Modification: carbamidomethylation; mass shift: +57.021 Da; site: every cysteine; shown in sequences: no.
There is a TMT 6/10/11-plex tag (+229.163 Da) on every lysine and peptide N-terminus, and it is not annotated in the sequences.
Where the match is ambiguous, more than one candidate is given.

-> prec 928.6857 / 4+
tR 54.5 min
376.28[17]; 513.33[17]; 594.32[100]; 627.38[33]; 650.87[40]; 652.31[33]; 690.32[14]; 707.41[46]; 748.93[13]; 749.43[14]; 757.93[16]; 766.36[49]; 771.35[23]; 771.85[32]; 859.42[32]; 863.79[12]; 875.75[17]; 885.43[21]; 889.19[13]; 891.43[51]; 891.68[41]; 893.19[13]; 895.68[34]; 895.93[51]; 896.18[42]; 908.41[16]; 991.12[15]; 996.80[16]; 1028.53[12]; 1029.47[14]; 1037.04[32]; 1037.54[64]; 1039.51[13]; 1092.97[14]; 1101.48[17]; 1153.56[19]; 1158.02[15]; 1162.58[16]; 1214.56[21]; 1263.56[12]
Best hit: KQENNDILTTNNNDYSHDNS[Phospho]NDNHK
Probability correct: 85%
Alternative assignments: anything else 15%
Modified residues: phosphorylation on S20 | Chemical formula: C141[13C]12H239N43[15N]3O59P | Monoisotopic mass: 3710.7167 Da | Backbone bonds with an ion: 8 of 24 | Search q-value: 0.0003 | Precursor neutral mass: 3710.714 Da | Order not shown by the fragments: K1-D6, T10-D14, Y15-D22
Interpreted peaks: [(376.28, "y1"), (513.33, "y2"), (594.32, "b6 2+"), (627.38, "y3"), (650.87, "b7 2+"), (707.41, "b8 2+"), (748.93, "b9-H2O 2+"), (749.43, "b9-H2O 2+ isotope"), (757.93, "b9 2+"), (771.35, "y11-H3PO4 2+"), (771.85, "y11-H3PO4 2+ isotope"), (1028.53, "b14-NH3 2+"), (1037.04, "b14 2+"), (1037.54, "b14 2+ isotope"), (1039.51, "y7-H3PO4"), (1153.56, "b16-NH3 2+")]

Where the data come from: The material is from Plasmodium falciparum 3D7. Sample conditions: strain: 3D7 DiCre PP7-HA:loxP; material: schizonts (saponin-lysed parasite pellet); medium: RPMI 1640 with Albumax II in human erythrocytes; extract: SMOAC phosphopeptide enrichment, basic reversed-phase fractionation; tmt channels: vehicle (DMSO) vs rapamycin-induced PP7 disruption, 5 each; fraction: fraction 4. The digestion used trypsin. Mass spectrometer: Orbitrap Eclipse. Fragmentation method: CID.